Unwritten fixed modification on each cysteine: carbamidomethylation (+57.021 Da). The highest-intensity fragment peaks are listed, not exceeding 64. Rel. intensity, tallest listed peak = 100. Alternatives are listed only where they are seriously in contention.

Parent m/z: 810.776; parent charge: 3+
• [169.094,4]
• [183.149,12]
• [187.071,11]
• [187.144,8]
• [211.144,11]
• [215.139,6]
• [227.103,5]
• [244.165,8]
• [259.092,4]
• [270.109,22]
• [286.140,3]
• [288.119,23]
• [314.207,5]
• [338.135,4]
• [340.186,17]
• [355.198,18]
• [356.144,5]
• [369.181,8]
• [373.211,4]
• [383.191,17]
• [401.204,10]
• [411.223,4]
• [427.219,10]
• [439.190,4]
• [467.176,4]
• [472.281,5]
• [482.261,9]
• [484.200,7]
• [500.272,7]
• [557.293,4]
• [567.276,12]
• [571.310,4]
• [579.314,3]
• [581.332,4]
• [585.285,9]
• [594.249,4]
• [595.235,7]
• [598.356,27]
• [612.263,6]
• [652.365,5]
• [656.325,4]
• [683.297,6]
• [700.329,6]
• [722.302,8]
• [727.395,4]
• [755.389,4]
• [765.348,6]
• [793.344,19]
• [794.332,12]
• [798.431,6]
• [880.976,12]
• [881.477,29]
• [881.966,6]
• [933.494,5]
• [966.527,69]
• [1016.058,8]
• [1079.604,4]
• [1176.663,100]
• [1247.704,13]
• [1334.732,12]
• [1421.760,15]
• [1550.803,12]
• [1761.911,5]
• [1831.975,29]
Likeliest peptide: GETIVVAPIESSAPLPAAEPEKPK
Estimated confidence: fairly confident
Other candidates: nothing close
Elemental formula: C109H180N26O36 | Calculated mass: 2429.3054 Da | Bond coverage: 17 of 23 | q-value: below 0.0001 | Protein's organism: Sordaria macrospora | Neutral mass: 2429.306 Da | Residues whose order the peaks leave open: G1-E2, P8-I9, P16-A17, P20-K22, P23-K24
Peak assignments: 244.165 y2, 598.356 y5, 727.395 y6, 798.431 y7, 966.527 y9, 1079.604 y10, 1176.663 y11, 1247.704 y12, 1334.732 y13, 1421.760 y14, 1550.803 y15, 880.976 y17++, 1831.975 y18, 187.071 b2, 288.119 b3, 401.204 b4, 500.272 b5, 355.198 y6-H2O++, 270.109 b3-H2O, 383.191 b4-H2O, 482.261 b5-H2O, 581.332 b6-H2O, 652.365 b7-H2O, 183.149 PI-CO internal, 187.144 TI-CO internal, 211.144 PI internal, 215.139 TI internal, 227.103 EP internal, 314.207 TIV internal, 338.135 EPE-H2O internal, 340.186 PIE internal, 356.144 EPE internal, 411.223 APIE internal, 427.219 PIES internal, 579.314 PLPAAE internal, 585.285 PIESSA internal

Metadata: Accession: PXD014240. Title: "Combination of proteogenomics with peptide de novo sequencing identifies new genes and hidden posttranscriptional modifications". In terms of species, the sample is from Sordaria macrospora. Recorded for this sample: strain: R19027 (wild type); genotype: wild type; genome: PRJNA391581; material: mycelium; time: 7 days; medium: BMM liquid medium; method: trypsin digestion, pH 8. The enzyme used for digestion was trypsin.